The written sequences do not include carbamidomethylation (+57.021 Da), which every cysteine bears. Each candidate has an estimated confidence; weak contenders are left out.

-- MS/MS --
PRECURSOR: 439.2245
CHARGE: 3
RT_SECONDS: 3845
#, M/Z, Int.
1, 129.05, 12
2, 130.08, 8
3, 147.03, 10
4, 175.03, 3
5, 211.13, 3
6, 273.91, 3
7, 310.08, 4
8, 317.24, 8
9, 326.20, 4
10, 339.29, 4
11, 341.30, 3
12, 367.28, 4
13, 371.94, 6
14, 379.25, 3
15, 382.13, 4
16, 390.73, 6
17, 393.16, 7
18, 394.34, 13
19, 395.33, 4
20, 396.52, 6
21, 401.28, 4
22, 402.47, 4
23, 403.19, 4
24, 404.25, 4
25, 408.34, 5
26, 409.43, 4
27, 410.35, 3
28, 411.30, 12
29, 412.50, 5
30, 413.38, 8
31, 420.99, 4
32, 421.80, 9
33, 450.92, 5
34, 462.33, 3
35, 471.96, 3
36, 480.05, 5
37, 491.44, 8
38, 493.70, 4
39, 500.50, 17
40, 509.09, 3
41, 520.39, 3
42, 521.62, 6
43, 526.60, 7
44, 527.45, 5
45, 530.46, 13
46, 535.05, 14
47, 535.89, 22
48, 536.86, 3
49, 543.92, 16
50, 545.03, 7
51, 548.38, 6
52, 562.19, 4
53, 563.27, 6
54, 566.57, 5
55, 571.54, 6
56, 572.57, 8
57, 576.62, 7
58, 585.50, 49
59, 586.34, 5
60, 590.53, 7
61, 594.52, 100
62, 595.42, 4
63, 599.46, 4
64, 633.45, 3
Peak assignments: none
Peptide: no reliable match
Measured neutral mass: 1314.652 Da

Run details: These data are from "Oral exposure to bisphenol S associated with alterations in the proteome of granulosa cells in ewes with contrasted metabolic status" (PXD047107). Sample species: Ovis aries. Protein digestion was performed with trypsin. Spectra were acquired on LTQ Orbitrap Velos. Low-resolution MS/MS; allow 0.5 m/z on fragment masses.